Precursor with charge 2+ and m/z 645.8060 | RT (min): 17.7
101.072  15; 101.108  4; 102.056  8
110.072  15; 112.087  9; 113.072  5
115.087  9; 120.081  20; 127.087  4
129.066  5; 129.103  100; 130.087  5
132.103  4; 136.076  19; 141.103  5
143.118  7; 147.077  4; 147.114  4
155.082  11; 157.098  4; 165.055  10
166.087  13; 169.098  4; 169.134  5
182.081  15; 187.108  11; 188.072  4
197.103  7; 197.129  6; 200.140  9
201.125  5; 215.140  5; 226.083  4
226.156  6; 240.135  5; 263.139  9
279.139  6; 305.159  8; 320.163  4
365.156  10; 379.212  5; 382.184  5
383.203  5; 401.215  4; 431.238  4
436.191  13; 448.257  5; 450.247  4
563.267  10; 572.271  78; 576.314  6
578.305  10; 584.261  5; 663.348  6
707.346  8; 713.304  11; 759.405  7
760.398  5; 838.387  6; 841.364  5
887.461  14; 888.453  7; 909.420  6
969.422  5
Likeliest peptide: (pyro)-QNRAMEQAGRF, probability 99%
Formula: C53H83N19O17S
Theoretical neutral mass: 1289.5935 Da
Source protein: Lipoprotein (NITMOv2_4581, A0A0K2GJC6)
Residues: 167-177
Precursor neutral mass: 1289.597 Da
Peak assignments: [(101.07, "imm. Q"), (102.06, "imm. E"), (112.09, "imm. R-NH3"), (120.08, "imm. F"), (166.09, "y1"), (226.08, "b2"), (305.16, "y2-NH3"), (365.16, "b3-NH3"), (379.21, "y3"), (382.18, "b3"), (436.19, "b4-NH3"), (450.25, "y4"), (563.27, "b10²⁺"), (578.31, "y5"), (584.26, "b5"), (707.35, "y6"), (713.30, "b6"), (838.39, "y7"), (841.36, "b7"), (909.42, "y8"), (969.42, "b9")]

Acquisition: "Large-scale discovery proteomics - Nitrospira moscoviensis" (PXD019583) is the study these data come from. Species: Nitrospira moscoviensis. Sample conditions: strain: M-1; genome: NZ_CP011801.1; material: cells; medium: NOB mineral salts medium with nitrite; setting: membrane bioreactor, steady state; extract: membrane protein fraction (DDM solubilised). Digestion of the proteins employed chymotrypsin. Run on Q Exactive.